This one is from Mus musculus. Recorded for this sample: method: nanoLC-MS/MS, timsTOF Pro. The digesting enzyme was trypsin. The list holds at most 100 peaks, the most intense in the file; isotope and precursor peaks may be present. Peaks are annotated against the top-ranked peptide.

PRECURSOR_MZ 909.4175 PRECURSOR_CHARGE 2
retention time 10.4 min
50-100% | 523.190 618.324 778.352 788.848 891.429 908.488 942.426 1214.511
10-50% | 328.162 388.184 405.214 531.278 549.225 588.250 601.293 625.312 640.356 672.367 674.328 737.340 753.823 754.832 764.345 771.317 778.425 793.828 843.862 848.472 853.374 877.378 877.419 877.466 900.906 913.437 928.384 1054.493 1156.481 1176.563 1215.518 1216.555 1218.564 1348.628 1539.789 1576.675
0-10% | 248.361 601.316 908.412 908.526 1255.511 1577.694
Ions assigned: 328.16 is internal-QAQ | 531.28 is y4 | 601.29 is y5-17 | 618.32 is y5 | 764.35 is b6 | 778.35 is y6 | 788.85 is y12^2+ | 843.86 is y13-18^2+ | 891.43 is y7 | 900.91 is precursor-17^2+ | 1054.49 is y8 | 1214.51 is y9 | 1215.52 is y9 iso1 | 1576.68 is y12
Proposed peptide: LQAQYC(cam)YLC(cam)SENIR
Probability: 0.90
Error: -1.8 ppm
Backbone bonds with an ion: 7 of 13
Species: Mus musculus
Measured neutral mass: 1816.820 Da
Order not fixed by the main ion series: L1-Q2, A3-Y5, E11-R14